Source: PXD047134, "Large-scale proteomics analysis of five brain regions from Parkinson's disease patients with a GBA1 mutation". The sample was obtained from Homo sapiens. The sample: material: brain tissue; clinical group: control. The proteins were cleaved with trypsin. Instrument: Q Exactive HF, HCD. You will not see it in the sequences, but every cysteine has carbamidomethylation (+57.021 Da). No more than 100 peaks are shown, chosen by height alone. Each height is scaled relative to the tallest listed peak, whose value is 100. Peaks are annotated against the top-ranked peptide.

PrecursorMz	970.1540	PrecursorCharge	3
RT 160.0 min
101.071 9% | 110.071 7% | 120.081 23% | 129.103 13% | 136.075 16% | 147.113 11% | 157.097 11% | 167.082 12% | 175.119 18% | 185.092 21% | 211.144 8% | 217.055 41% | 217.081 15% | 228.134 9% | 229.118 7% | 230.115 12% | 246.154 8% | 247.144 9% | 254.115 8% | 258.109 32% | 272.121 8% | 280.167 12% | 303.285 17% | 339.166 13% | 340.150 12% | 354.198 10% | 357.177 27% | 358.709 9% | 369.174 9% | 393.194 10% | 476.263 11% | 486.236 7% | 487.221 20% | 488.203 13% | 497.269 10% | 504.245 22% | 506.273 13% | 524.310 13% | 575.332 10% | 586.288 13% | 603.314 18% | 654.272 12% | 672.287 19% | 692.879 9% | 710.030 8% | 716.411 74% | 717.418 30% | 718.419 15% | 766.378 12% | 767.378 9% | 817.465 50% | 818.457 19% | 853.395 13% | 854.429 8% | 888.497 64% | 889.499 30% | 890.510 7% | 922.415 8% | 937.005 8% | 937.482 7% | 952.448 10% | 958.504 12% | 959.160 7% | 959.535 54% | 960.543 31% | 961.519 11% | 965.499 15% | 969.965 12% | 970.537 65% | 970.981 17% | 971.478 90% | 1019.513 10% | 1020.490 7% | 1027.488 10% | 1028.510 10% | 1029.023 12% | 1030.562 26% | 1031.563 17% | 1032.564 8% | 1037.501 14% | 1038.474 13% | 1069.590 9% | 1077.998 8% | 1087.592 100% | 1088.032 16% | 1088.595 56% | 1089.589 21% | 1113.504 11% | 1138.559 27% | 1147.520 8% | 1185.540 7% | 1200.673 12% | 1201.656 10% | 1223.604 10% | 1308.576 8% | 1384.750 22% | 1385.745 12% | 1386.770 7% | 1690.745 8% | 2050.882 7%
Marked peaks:
m/z 175.119: y1
m/z 393.194: y3
m/z 506.273: y4
m/z 716.411: y6
m/z 358.709: y6²⁺
m/z 817.465: y7
m/z 888.497: y8
m/z 959.535: y9
m/z 1030.562: y10
m/z 1087.592: y11
m/z 1200.673: y12
m/z 1384.750: y14
m/z 692.879: y14²⁺
m/z 1028.510: y21²⁺
m/z 258.109: b2
m/z 357.177: b3
m/z 504.245: b4
m/z 603.314: b5
m/z 766.378: b6
m/z 853.395: b7
m/z 1037.501: b9
m/z 1069.590: y11-H2O
m/z 1019.513: y21-H2O²⁺
m/z 339.166: b3-H2O
m/z 340.150: b3-NH3
m/z 486.236: b4-H2O
m/z 487.221: b4-NH3
m/z 586.288: b5-NH3
m/z 1690.745: b16-H2O
m/z 101.071: a1
m/z 230.115: a2
m/z 157.097: SP-CO internal
m/z 167.082: SP-H2O internal
m/z 185.092: SP internal
m/z 211.144: PI internal
m/z 217.081: SE internal
m/z 229.118: EV internal
m/z 247.144: VF internal
m/z 254.115: SPS-H2O internal
m/z 272.121: SPS internal
m/z 369.174: SPSP internal
m/z 497.269: PSLGAA internal
m/z 120.081: imm. F
m/z 136.075: imm. Y
m/z 717.418: y6+i
m/z 718.419: y6+2i
m/z 767.378: b6+i
m/z 889.499: y8+i
m/z 890.510: y8+2i
m/z 960.543: y9+i
m/z 1031.563: y10+i
m/z 1032.564: y10+2i
m/z 1088.595: y11+i
m/z 1089.589: y11+2i
m/z 1385.745: y14+i
Sequences that fit:
#1 QEVFVYSPSPSSESPSLGAAATPIIMSR (near certain, 99%)
Monoisotopic mass: 2907.4324 Da | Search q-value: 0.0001 | Source protein: Rap1 GTPase-activating protein 2 (RAP1GAP2, Q684P5) | Organism: Homo sapiens | Precursor neutral mass: 2907.440 Da